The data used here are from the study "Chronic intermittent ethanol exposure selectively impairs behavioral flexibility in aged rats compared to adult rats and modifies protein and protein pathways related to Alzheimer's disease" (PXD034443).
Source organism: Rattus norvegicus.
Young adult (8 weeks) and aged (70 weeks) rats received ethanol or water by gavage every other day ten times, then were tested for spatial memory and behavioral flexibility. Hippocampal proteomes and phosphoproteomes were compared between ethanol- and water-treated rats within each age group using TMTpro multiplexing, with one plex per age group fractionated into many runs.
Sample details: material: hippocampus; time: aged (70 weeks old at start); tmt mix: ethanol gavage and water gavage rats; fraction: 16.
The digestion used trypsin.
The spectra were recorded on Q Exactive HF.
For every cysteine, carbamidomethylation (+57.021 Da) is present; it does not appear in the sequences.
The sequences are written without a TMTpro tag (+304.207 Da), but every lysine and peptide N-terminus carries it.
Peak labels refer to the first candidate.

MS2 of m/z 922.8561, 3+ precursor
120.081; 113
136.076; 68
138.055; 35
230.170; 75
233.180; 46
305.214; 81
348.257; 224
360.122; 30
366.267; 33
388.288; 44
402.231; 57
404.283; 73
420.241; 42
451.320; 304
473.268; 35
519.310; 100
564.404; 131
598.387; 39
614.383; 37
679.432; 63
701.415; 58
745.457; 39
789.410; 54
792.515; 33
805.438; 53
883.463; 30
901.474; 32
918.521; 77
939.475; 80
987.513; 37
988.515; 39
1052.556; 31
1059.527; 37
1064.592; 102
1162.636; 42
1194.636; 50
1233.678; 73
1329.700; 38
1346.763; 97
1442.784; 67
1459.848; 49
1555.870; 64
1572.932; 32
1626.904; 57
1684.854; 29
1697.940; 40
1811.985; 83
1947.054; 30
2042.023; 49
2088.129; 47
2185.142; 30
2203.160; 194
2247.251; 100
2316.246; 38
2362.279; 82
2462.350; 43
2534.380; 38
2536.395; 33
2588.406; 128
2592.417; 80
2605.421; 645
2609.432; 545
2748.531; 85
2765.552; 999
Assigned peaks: no assignments
Top candidate: unidentified